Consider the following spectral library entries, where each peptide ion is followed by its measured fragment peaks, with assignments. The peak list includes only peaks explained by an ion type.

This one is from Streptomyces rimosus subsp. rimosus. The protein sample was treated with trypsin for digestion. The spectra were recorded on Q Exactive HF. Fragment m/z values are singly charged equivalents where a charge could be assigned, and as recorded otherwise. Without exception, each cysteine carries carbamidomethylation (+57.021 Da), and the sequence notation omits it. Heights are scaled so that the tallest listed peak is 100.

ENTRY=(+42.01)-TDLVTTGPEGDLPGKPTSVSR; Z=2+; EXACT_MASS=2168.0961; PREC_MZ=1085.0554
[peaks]
[175.119 11] <y1>
[201.124 6] <VT internal>
[241.082 9] <b2-18>
[259.094 3] <b2>
[262.151 7] <y2>
[283.177 5] <PGK internal>
[284.124 4] <GPE internal>
[344.182 27] <a3>
[372.177 93] <b3>
[399.151 5] <PEGD internal>
[471.246 44] <b4>
[512.240 3] <PEGDL internal>
[554.284 18] <b5-18>
[572.296 15] <b5>
[646.353 68] <y6>
[655.332 17] <b6-18>
[712.353 12] <b7-18>
[774.451 3] <y7>
[790.417 4] <y16-18(2+)>
[831.466 7] <y8>
[928.523 81] <y9>
[1041.608 46] <y10>
[1156.634 7] <y11>
[1213.658 24] <y12>
[1342.710 3] <y13>
[1422.738 3] <y14-17>
[1439.750 69] <y14>
[1478.776 3] <y15-18>
[1496.774 100] <y15>
[1597.823 66] <y16>
[1680.859 4] <y17-18>
[1698.868 93] <y17>
[1797.928 5] <y18>
[1911.023 4] <y19>
//
Est. probability: 0.99

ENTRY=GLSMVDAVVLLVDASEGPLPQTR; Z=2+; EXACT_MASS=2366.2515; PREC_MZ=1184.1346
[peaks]
[175.119 5] <y1>
[240.134 4] <b3-18>
[258.145 9] <b3>
[276.167 6] <y2>
[286.140 7] <VDA internal>
[371.175 7] <b4-18>
[385.208 8] <VDAV internal>
[389.186 5] <b4>
[433.175 4] <SMVD internal>
[470.243 4] <b5-18>
[484.251 10] <y4-17>
[488.256 8] <b5>
[501.280 47] <y4>
[585.271 11] <b6-18>
[603.282 11] <b6>
[656.310 13] <b7-18>
[674.318 17] <b7>
[711.417 18] <y6>
[745.394 5] <a8>
[751.412 4] <y7-17>
[755.375 15] <b8-18>
[768.438 67] <y7>
[773.387 24] <b8>
[854.446 7] <b9-18>
[872.456 17] <b9>
[897.481 18] <y8>
[967.525 6] <b10-18>
[984.512 19] <y9>
[1055.550 58] <y10>
[1098.627 6] <b11>
[1170.578 78] <y11>
[1251.631 4] <y12-18>
[1269.646 90] <y12>
[1364.716 4] <y13-18>
[1382.730 86] <y13>
[1477.801 4] <y14-18>
[1495.814 95] <y14>
[1576.871 4] <y15-18>
[1594.882 100] <y15>
[1693.950 29] <y16>
[1764.989 14] <y17>
[1880.016 30] <y18>
[1979.090 5] <y19>
//
Est. probability: 0.99

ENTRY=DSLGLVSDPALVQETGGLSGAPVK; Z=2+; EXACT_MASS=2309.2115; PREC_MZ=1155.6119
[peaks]
[169.098 4] <PA internal>
[171.113 3] <LG internal>
[197.129 3] <PV internal>
[201.124 3] <SL internal>
[258.145 4] <SLG internal>
[270.181 5] <GLV internal>
[282.181 4] <PAL internal>
[284.124 3] <DPA internal>
[298.139 7] <b3-18>
[302.136 3] <VSD internal>
[316.152 4] <b3>
[343.235 19] <y3>
[355.162 8] <b4-18>
[373.172 34] <b4>
[397.210 5] <DPAL internal>
[458.262 15] <a5>
[468.247 13] <b5-18>
[471.294 5] <y5>
[486.257 30] <b5>
[557.332 4] <a6>
[558.327 13] <y6>
[567.317 6] <b6-18>
[585.327 13] <b6>
[728.436 5] <y8>
[762.432 3] <y16(2+)>
[785.456 13] <y9>
[886.501 20] <y10>
[955.481 4] <b10>
[1015.544 17] <y11>
[1125.591 3] <y12-18>
[1126.580 13] <y12-17>
[1143.603 29] <y12>
[1242.670 33] <y13>
[1355.762 8] <y14>
[1523.846 100] <y16>
[1638.878 9] <y17>
[1725.904 58] <y18>
[1824.967 19] <y19>
//
Est. probability: 0.99

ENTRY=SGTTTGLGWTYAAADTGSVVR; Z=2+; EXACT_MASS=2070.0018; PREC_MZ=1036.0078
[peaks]
[175.120 8] <y1>
[228.099 3] <b3-18>
[246.109 3] <b3>
[329.147 6] <b4-18>
[430.193 4] <b5-18>
[487.214 9] <b6-18>
[517.315 4] <y5>
[600.301 11] <b7-18>
[618.361 32] <y6>
[657.320 8] <b8-18>
[675.334 3] <b8>
[733.386 11] <y7>
[804.423 17] <y8>
[843.405 5] <b9-18>
[875.461 27] <y9>
[944.453 3] <b10-18>
[946.498 32] <y10>
[1109.562 39] <y11>
[1210.610 67] <y12>
[1396.689 34] <y13>
[1436.695 3] <y14-17>
[1453.711 100] <y14>
[1566.796 15] <y15>
[1623.817 27] <y16>
[1724.870 8] <y17>
//
Est. probability: 0.99